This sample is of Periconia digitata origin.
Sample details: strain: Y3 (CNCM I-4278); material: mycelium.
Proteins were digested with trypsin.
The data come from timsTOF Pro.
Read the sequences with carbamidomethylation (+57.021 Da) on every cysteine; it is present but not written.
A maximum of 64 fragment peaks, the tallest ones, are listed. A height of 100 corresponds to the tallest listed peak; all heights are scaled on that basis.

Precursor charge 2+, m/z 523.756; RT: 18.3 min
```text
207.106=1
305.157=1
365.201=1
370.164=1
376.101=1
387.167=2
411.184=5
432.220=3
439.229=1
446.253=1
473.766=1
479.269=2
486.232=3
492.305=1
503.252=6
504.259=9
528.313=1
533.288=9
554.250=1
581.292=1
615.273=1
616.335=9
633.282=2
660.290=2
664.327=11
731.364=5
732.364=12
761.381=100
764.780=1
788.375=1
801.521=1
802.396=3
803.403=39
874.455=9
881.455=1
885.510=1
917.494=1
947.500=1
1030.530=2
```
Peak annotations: y4 at 446.25, y5 at 533.29, y6 at 664.33, y7 at 761.38, y8 at 874.46, int PMSA at 387.17, int PMSAV at 486.23, int PMSAVE at 615.27
Assignment: GDIPMSAVEK
Posterior probability: 99%
Not ruled out: nothing close
Calculated mass: 1045.5114 Da; Share of listed intensity explained: 53%; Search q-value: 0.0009; Protein: MHD domain-containing protein (PDIGIT_LOCUS3014, A0A9W4U982); Precursor neutral mass: 1045.497 Da; Stretches of unproven order: G1-D2, A7-K10
Apparently also in the isolation window: ELADLAQER [z=2] - y4 at 503.25, y5 at 616.34, y6 at 731.36, y7 at 802.40